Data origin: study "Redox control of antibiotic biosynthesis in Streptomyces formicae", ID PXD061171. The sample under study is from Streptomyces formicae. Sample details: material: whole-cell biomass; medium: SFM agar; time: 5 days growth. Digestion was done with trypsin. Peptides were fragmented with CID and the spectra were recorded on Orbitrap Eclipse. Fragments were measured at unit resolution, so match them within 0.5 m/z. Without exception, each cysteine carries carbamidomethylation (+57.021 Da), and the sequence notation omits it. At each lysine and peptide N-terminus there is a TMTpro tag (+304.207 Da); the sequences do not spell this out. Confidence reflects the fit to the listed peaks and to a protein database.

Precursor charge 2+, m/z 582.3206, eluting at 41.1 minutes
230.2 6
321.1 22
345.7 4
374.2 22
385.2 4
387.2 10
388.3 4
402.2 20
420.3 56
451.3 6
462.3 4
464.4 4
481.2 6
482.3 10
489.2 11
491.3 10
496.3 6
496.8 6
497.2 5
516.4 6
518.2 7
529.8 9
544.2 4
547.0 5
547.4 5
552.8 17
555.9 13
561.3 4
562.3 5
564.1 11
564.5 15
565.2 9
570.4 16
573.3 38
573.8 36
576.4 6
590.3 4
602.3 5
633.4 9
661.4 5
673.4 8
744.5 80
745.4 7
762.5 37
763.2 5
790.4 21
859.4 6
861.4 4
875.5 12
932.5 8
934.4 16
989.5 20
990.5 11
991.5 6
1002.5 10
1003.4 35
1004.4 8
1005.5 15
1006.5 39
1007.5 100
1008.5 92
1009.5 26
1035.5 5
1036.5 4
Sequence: DAGLEAAGR, very strong
Formula: C42[13C]7H83N13[15N]2O17
Theoretical neutral mass: 1162.6267 Da
Error: -0.0 ppm
Bonds covered: 7 of 8
Order not fixed by the main ion series: G3-L4
Peak assignments:
| m/z | ion |
|---|---|
| 744.5 | y8 |
| 420.3 | b1 |
| 573.3 | parent-H2O²⁺ |
| 374.2 | y4 |
| 790.4 | b5 |
| 989.5 | b8 |
| 990.5 | b8+i |
| 491.3 | b2 |
| 633.4 | a4 |
| 673.4 | y7 |
| 932.5 | b7 |
| 745.4 | y8+i |
| 661.4 | b4 |
| 861.4 | b6 |